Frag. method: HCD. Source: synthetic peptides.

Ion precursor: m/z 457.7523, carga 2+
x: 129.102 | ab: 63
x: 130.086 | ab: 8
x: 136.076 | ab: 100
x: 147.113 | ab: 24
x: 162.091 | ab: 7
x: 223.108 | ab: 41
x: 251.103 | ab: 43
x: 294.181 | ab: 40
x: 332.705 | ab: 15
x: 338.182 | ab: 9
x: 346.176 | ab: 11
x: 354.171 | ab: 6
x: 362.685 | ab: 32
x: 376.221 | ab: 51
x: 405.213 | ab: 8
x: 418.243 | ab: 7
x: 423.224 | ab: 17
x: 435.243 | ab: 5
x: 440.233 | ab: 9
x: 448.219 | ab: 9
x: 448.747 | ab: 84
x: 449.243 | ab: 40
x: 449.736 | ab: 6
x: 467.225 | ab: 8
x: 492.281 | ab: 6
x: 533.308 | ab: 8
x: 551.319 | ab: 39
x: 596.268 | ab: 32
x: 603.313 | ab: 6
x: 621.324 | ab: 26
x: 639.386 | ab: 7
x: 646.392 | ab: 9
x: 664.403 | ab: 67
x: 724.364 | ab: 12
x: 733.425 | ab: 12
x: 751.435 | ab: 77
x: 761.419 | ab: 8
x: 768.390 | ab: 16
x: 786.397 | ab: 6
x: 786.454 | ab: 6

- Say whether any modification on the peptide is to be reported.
  No modifications to list.

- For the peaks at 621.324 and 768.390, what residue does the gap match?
  The step is 147.066; phenylalanine (F) has residue mass 147.068 and matches it.

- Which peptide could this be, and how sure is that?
  YSIKEFK (confidence 0.99)

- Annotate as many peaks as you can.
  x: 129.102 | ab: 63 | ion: y_1-H2O
x: 130.086 | ab: 8 | ion: y_1-NH3
x: 136.076 | ab: 100 | ion: Imm-Y
x: 147.113 | ab: 24 | ion: y_1
x: 162.091 | ab: 7 | ion: ?
x: 223.108 | ab: 41 | ion: a_2
x: 251.103 | ab: 43 | ion: b_2
x: 294.181 | ab: 40 | ion: y_2
x: 332.705 | ab: 15 | ion: y_5^2
x: 338.182 | ab: 9 | ion: ?
x: 346.176 | ab: 11 | ion: b_3-H2O
x: 354.171 | ab: 6 | ion: ?
x: 362.685 | ab: 32 | ion: ?
x: 376.221 | ab: 51 | ion: y_6^2
x: 405.213 | ab: 8 | ion: y_3-H2O
x: 418.243 | ab: 7 | ion: ?
x: 423.224 | ab: 17 | ion: y_3
x: 435.243 | ab: 5 | ion: ?
x: 440.233 | ab: 9 | ion: ?
x: 448.219 | ab: 9 | ion: ?
x: 448.747 | ab: 84 | ion: precursor-H2O^2
x: 449.243 | ab: 40 | ion: precursor-NH3^2
x: 449.736 | ab: 6 | ion: ?
x: 467.225 | ab: 8 | ion: ?
x: 492.281 | ab: 6 | ion: b_4
x: 533.308 | ab: 8 | ion: y_4-H2O
x: 551.319 | ab: 39 | ion: y_4
x: 596.268 | ab: 32 | ion: ?
x: 603.313 | ab: 6 | ion: b_5-H2O
x: 621.324 | ab: 26 | ion: b_5
x: 639.386 | ab: 7 | ion: ?
x: 646.392 | ab: 9 | ion: y_5-H2O
x: 664.403 | ab: 67 | ion: y_5
x: 724.364 | ab: 12 | ion: ?
x: 733.425 | ab: 12 | ion: y_6-H2O
x: 751.435 | ab: 77 | ion: y_6
x: 761.419 | ab: 8 | ion: ?
x: 768.390 | ab: 16 | ion: b_6
x: 786.397 | ab: 6 | ion: ?
x: 786.454 | ab: 6 | ion: ?

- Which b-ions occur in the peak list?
  b2, b4, b5 and b6.

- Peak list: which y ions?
  y1, y2, y3, y4, y5 and y6.

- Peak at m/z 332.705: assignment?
  m/z 332.705 is due to y_5^2, that is, the last 5 residues (IKEFK), charge 2+.